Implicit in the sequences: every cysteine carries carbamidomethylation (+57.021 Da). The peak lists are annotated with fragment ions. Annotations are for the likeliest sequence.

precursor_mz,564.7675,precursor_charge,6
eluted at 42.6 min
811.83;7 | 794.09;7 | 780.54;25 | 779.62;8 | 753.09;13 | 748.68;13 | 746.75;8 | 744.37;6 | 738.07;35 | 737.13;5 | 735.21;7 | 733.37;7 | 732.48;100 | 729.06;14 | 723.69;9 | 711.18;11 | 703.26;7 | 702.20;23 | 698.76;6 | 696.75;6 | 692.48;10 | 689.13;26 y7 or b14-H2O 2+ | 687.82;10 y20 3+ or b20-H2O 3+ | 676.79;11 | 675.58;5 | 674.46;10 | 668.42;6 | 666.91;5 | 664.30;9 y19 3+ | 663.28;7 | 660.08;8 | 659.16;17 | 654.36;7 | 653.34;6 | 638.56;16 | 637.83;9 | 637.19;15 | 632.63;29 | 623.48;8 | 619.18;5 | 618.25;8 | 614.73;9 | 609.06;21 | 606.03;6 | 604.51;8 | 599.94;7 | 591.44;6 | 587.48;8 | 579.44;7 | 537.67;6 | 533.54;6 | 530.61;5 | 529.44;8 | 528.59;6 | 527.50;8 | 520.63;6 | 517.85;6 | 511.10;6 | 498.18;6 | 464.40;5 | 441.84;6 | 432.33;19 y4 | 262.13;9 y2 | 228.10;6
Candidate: APHWTSASLTEAAAHPHSPEMKDQGGAGEGLSR
Est. probability: 90%
PTMs: none
Protein: Microtubule-associated protein 2 (Map2, P20357)
Position in protein: 11-43
Order not shown by the fragments: A1-A14, H15-E29, G30-L31, S32-R33

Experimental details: Species listed for the study: Mus musculus and Rattus norvegicus. Sample details: method: Orbitrap Elite, nanoLC-MS/MS, CID top-10, positive; genotype: wild type; treatment: affinity purification with anti-GluA1-4 antibody mix. The digesting enzyme was trypsin. Ions fragmented via CID. Fragment m/z values are accurate only to about 0.5.